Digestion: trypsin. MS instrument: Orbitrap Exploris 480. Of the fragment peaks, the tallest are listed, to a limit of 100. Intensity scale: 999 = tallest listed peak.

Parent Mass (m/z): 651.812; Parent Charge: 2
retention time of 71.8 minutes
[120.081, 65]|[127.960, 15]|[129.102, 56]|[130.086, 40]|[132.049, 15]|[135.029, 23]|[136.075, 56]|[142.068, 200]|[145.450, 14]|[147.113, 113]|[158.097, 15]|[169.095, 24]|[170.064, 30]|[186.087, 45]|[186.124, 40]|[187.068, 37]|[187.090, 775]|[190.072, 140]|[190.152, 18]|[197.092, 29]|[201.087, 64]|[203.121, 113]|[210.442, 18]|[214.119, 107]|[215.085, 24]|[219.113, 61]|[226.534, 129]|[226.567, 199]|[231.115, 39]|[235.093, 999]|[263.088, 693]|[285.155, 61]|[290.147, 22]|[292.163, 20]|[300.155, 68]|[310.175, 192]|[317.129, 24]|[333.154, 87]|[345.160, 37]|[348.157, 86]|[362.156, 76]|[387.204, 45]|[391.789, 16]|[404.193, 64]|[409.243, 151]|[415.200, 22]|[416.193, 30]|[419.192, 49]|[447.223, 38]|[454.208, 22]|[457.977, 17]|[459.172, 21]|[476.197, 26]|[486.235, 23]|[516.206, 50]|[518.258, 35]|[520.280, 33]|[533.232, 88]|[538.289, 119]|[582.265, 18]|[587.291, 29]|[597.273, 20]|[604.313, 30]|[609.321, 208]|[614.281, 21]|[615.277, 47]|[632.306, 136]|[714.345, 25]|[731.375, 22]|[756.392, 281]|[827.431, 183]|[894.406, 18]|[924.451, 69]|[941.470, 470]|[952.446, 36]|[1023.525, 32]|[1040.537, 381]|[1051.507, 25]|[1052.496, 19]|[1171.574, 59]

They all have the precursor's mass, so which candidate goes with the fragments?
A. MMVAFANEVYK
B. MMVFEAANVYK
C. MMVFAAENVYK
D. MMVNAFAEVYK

Candidate D: MMVNAFAEVYK. Compare the matched b and y ions: 9 for A, 8 for B, 8 for C and 13 for D.

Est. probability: 0.99
Interpreted peaks:
147.113	y1
310.175	y2
409.243	y3
538.289	y4
609.321	y5
756.392	y6
827.431	y7
941.470	y8
1040.537	y9
1171.574	y10
263.088	b2
362.156	b3
476.197	b4
129.102	y1-H2O
130.086	y1-NH3
292.163	y2-H2O
520.280	y4-H2O
924.451	y8-NH3
459.172	b4-NH3
235.093	a2
186.087	internal NA
186.124	internal VN-CO
201.087	internal AE
203.121	internal MV-CO
214.119	internal VN
219.113	internal AF
231.115	internal MV
285.155	internal VNA
290.147	internal AFA
300.155	internal AEV
333.154	internal NAF
345.160	internal MVN
348.157	internal FAE
404.193	internal NAFA
416.193	internal MVNA
419.192	internal AFAE
447.223	internal FAEV
120.081	imm F
136.075	imm Y